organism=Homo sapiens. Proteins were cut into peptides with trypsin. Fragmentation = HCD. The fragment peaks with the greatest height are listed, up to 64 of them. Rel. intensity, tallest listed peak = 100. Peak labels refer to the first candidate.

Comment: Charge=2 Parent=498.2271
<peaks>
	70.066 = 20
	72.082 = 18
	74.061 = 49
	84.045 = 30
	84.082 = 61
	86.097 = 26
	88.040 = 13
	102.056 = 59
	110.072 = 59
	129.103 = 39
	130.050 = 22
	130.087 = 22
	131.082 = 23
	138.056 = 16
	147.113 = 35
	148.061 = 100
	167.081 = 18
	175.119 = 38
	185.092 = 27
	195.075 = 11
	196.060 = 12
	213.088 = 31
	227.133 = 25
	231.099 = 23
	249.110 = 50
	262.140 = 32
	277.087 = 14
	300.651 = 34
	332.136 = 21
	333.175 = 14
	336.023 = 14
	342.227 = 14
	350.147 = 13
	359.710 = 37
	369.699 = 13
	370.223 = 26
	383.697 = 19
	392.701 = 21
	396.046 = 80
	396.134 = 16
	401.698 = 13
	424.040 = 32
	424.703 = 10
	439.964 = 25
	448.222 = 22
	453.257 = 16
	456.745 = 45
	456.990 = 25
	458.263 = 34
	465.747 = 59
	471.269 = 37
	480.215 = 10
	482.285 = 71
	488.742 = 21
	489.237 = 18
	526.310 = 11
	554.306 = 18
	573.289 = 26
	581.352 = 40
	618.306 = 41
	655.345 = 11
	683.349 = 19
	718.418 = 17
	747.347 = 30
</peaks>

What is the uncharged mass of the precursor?
It is 994.440 Da, since (m/z − 1.00728) × 2 gives that value.

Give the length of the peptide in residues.
8 residues in total.

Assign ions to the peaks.
m/z 148.061: y1+
m/z 102.056: imm. E
m/z 249.110: y2+
m/z 74.061: imm. T
m/z 618.306: b5+
m/z 471.269: b4+
m/z 300.651: b5-H2O++
m/z 747.347: b6+
m/z 84.045: imm. E-H2O
m/z 370.223: b3+
m/z 227.133: b4-H2O++
m/z 231.099: y2-H2O+
m/z 130.050: y1-H2O+
m/z 683.349: b6-CH4SO+
m/z 554.306: b5-CH4SO+
m/z 72.082: imm. V
m/z 453.257: b4-H2O+
m/z 342.227: a3+
m/z 424.703: b7++

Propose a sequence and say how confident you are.
RNVTM(ox)ETE
Est. probability: 0.99
Alternative assignments: none

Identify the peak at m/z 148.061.
m/z 148.061 is identified as y1+, representing the last residue (E), charge 1+.